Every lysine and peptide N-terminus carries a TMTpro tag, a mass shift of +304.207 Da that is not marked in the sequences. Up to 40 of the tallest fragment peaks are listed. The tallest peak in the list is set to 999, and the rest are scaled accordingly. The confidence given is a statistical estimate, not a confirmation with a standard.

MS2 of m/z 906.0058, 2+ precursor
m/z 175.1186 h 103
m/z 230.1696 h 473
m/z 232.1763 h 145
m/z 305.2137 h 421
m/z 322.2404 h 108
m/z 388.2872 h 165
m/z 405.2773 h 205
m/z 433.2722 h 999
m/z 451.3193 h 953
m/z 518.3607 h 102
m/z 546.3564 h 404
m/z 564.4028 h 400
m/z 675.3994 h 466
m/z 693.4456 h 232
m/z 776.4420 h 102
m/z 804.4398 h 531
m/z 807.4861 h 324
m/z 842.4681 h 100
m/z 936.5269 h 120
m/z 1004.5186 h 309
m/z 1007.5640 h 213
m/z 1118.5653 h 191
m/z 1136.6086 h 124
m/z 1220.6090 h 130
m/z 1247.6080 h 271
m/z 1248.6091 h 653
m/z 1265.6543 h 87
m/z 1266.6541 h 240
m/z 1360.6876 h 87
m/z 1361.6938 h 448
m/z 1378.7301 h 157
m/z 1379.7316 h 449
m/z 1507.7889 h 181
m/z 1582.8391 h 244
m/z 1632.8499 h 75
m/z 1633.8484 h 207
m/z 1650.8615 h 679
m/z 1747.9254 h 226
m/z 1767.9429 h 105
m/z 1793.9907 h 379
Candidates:
1. QLEEAENELK [near certain]
Mods: only the fixed ones
Monoisotopic mass: 1809.9969 Da
Matched intensity: 57%
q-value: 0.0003
Source protein: Laminin subunit gamma-1 (Lamc1, P02468)
Protein's organism: Mus musculus
Annotated peaks: 451.32 y1 | 564.40 y2 | 693.45 y3 | 807.49 y4 | 936.53 y5 | 1007.56 y6 | 1136.61 y7 | 1265.65 y8 | 1378.73 y9 | 433.27 b1 | 546.36 b2 | 675.40 b3 | 804.44 b4 | 1004.52 b6 | 1118.57 b7 | 1247.61 b8 | 1360.69 b9 | 405.28 a1 | 518.36 a2 | 776.44 a4 | 305.21 cleaved tag

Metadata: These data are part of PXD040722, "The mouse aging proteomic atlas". The sample material stems from Mus musculus. Proteomic atlas of aging across eight mouse tissues (aorta, brain, heart, kidney, liver, lung, gastrocnemius muscle, abdominal skin) from male mice aged 6, 15, 24 and 30 months, with 4 biological replicates per age. Whole-tissue lysates and, for five tissues, a low-soluble protein-enriched fraction were analysed with TMT16plex labelling, so each multiplexed run combines all ages. Experimental condition: strain: C57BL/6J; genotype: wild type; mixed in run: ages 6, 15, 24 and 30 months. The proteins underwent trypsin digestion. Data were collected on Orbitrap Fusion Lumos.